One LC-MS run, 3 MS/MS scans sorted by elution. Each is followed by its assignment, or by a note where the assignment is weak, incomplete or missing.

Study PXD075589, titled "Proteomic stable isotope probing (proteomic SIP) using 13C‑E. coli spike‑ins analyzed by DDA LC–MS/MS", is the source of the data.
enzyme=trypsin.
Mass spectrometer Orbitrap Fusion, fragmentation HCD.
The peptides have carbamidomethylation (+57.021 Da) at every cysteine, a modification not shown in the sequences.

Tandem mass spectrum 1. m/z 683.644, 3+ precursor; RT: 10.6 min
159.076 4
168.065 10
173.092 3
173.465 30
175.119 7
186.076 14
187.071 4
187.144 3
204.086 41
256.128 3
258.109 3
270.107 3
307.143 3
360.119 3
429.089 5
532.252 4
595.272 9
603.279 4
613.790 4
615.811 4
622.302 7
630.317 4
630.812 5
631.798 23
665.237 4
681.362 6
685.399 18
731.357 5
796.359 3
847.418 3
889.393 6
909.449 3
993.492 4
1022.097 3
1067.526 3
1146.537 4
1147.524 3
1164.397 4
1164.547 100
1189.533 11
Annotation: -
Top hit: unassigned

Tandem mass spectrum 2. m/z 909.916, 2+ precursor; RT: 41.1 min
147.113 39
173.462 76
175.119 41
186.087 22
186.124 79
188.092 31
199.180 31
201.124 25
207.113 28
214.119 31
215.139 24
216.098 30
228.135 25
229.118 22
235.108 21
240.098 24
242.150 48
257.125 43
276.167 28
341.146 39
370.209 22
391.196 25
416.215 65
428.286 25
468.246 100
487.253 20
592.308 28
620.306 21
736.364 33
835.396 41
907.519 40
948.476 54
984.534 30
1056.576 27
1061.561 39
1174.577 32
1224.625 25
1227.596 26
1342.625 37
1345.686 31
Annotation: -
Top hit: none found

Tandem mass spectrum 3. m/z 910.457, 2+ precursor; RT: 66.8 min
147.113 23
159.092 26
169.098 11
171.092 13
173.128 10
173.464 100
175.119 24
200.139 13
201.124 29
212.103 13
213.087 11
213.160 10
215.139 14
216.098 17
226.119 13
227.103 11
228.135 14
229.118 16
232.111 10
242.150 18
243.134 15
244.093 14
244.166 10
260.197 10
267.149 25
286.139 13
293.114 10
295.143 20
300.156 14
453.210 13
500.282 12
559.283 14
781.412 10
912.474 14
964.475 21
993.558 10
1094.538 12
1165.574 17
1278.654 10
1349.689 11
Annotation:
147.113	y1
1094.538	y9
1165.574	y10
1278.654	y11
1349.689	y12
200.139	y2-H2O
201.124	y2-NH3
453.210	b5-H2O
Top hit: EGANVAIAYLNEEIDAK - 90%
Chemical formula: C79H126N20O29; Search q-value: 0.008